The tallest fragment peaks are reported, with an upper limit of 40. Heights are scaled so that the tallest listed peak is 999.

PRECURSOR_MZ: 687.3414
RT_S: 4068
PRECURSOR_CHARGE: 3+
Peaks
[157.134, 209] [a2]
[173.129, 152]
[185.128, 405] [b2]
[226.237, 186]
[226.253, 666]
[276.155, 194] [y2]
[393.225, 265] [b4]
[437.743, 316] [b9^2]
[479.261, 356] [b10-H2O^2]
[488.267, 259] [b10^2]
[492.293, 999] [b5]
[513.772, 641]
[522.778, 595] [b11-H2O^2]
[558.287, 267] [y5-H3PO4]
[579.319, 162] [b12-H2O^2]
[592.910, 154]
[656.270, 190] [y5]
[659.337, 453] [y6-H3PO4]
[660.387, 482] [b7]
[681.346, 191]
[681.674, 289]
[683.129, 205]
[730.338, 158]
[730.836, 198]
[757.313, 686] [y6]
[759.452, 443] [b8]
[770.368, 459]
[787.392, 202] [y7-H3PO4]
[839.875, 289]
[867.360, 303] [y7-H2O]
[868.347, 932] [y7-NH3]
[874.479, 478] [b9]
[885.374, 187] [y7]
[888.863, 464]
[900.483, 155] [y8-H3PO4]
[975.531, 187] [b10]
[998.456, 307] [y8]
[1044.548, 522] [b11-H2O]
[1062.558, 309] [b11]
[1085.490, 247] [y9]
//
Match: IAAHVPAVDTSLQTNS(ph)VEK (99%)
Chemical formula: C85H143N24O33P
Precursor error: +1.8 ppm
Share of listed intensity explained: 71%

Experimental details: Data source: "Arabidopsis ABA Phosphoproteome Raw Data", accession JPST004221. Species sampled: Arabidopsis thaliana. The sample: strain: Col-0; genotype: wild type; material: shoot; treatment: abscisic acid (ABA); dose: 50 µM; time: 90 min; extract: phosphopeptide enrichment (HAMMOC). The sample was digested using trypsin. Mass spectrometer Q Exactive, fragmentation HCD.